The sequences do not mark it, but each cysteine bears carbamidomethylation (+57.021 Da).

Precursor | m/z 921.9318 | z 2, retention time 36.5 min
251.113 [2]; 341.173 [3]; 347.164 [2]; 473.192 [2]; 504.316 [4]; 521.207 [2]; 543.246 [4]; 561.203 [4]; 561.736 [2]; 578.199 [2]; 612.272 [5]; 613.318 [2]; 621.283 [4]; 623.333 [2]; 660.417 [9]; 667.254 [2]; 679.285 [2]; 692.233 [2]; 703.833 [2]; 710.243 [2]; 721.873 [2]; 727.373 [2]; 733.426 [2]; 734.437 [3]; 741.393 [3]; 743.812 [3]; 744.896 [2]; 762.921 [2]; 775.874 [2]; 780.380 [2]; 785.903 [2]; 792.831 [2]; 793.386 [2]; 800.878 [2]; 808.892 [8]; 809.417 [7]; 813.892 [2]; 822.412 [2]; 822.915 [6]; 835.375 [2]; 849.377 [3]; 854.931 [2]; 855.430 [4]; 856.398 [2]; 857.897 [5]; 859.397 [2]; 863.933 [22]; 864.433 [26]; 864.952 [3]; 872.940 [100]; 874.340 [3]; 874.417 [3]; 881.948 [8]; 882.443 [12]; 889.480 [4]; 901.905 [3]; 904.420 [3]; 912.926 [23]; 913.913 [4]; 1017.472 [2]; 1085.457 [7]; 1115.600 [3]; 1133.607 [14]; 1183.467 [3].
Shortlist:
1) EEQRS(ph)PFNDRFPLK (confidence 90%)
Modifications: phosphorylation on S5; Theoretical neutral mass: 1841.8462 Da; Intensity explained: 49%; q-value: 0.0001; Protein's organism: Homo sapiens; Order not shown by the fragments: E1-R4, P6-F7, N8-D9, P12-K14
What each peak is: 504.316 (y4) | 660.417 (y5) | 889.480 (y7) | 1133.607 (y9) | 543.246 (b4) | 710.243 (b5) | 743.812 (b11(2+)) | 1115.600 (y9-H2O) | 612.272 (b5-H3PO4) | 692.233 (b5-H2O) | 856.398 (b7-H3PO4) | 1085.457 (b9-H3PO4) | 621.283 (b10-H3PO4(2+)) | 872.940 (precursor-H3PO4(2+)) | 912.926 (precursor-H2O(2+))

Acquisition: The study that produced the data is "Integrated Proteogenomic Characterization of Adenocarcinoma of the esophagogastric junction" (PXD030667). Sample: Homo sapiens. The digesting enzyme was trypsin. Instrument | autoflex.